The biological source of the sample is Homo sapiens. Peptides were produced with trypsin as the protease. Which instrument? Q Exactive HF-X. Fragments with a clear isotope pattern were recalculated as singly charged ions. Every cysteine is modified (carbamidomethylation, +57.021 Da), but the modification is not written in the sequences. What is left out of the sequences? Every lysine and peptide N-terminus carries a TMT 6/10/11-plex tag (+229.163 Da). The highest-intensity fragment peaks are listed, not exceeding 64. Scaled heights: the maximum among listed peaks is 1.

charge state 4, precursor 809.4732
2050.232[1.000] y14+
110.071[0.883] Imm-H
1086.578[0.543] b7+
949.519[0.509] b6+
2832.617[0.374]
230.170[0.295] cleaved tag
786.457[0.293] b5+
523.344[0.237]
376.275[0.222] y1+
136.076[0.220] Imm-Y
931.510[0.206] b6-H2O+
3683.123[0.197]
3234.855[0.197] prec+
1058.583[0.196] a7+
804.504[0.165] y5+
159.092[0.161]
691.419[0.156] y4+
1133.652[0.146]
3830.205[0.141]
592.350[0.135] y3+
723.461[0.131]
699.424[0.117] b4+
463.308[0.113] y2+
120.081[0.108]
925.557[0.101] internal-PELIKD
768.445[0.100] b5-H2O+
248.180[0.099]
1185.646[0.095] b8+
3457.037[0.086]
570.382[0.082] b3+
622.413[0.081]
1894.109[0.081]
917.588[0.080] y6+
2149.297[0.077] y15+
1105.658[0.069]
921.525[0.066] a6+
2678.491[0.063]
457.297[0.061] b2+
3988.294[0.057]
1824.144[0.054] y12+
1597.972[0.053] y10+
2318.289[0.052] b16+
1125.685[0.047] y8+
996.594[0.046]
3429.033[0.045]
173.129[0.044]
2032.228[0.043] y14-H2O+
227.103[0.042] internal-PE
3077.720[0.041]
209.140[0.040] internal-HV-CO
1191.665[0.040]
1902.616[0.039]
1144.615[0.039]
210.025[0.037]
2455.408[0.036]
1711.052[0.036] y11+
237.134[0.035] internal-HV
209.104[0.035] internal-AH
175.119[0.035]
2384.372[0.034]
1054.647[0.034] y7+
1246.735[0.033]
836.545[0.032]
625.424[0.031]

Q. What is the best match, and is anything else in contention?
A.
1. NLLESYHVPELIKDAHLLVESK (confident)